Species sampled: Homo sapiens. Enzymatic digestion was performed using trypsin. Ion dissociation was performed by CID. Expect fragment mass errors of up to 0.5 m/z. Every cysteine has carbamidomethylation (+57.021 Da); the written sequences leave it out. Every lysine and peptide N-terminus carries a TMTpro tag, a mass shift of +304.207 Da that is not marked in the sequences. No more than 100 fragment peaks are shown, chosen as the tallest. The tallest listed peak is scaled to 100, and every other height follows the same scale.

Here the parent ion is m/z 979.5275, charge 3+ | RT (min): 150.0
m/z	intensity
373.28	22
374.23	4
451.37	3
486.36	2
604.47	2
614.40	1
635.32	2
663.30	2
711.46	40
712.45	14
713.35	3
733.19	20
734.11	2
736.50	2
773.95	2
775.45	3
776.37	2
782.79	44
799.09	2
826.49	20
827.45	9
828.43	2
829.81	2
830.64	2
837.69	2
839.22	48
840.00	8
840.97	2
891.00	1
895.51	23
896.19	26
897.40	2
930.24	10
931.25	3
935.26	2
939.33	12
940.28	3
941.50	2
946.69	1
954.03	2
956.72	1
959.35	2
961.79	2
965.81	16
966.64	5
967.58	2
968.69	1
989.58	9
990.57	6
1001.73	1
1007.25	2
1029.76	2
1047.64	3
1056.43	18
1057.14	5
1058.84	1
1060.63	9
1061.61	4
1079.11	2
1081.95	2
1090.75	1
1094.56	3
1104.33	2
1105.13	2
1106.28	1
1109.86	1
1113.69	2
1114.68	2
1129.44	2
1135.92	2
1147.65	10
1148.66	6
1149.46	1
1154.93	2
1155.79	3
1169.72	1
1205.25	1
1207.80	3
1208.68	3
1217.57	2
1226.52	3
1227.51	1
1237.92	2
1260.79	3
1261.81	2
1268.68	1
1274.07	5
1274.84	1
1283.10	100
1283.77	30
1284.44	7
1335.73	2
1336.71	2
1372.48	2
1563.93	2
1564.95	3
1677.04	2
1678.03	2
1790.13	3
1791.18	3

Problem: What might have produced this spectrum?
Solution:
* SGSVTTEQLQEVLLSAYDPQIPTR - 99%

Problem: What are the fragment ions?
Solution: b21++ (1283.10); b13++ (839.22); b12++ (782.79); y6 (711.46); b14++ (895.51); y3 (373.28); y7 (826.49); b11++ (733.19); b17++ (1056.43); b16-H2O++ (965.81); y6 isotope (712.45); b15++ (939.33); b15-H2O++ (930.24); y10 (1147.65); y7 isotope (827.45); y9 (1060.63); y8 (989.58); y8 isotope (990.57); y10 isotope (1148.66); y9 isotope (1061.61); y3 isotope (374.23); y11 (1260.79); b8 (1094.56); b14 (1790.13); b9 (1207.80); b14 isotope (1791.18); b5 (736.50); b18++ (1113.69); b12 (1563.93); y11 isotope (1261.81)

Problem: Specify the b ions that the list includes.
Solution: b5, b8, b9, b11, b12, b13, b14, b15, b17, b18 and b21.

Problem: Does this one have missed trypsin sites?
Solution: Zero missed sites.

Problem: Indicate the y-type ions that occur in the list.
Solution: y3, y6, y7, y8, y9, y10 and y11.